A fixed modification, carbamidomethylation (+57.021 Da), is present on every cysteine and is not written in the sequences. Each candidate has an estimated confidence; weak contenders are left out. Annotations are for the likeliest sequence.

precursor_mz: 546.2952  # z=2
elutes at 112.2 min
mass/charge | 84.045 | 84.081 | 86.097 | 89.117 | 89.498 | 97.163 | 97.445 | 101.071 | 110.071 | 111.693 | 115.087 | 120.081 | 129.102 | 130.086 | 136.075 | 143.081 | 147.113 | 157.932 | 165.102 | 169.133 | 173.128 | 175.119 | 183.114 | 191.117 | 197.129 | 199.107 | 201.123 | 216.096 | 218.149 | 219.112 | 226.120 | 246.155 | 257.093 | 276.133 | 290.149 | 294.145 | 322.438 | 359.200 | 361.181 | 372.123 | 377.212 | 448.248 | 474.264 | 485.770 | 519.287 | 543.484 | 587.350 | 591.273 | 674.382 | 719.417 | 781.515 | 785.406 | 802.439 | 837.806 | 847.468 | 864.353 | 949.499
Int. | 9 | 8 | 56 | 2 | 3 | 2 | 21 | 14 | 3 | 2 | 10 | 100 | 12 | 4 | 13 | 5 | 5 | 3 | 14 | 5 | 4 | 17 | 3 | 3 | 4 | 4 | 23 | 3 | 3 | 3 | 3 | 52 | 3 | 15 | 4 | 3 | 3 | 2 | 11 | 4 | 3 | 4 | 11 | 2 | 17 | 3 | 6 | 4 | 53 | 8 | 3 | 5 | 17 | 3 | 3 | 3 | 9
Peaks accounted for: 175.119 y1, 246.155 y2, 361.181 y3, 474.264 y4, 587.350 y5, 674.382 y6, 802.439 y7, 949.499 y8, 143.081 b2, 290.149 b3, 785.406 y7-NH3, 115.087 a2, 173.128 int(SL-CO), 183.114 int(SL-H2O), 191.117 int(AF-CO), 201.123 int(SL), 216.096 int(QS), 219.112 int(AF), 276.133 int(FQ), 84.045 immonium Q-NH3, 86.097 immonium L/I, 101.071 immonium Q, 120.081 immonium F
Top hit: AAFQSLLDAR
Certainty: 99%
Precursor mass error: -1.2 ppm; Share of listed intensity explained: 71%; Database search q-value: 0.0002; Organism: Mus musculus; Measured neutral mass: 1090.576 Da; Order taken from the database: none

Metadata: This sample is of Mus musculus origin. Protease for the digest: trypsin. These are HCD spectra acquired on Q Exactive Plus.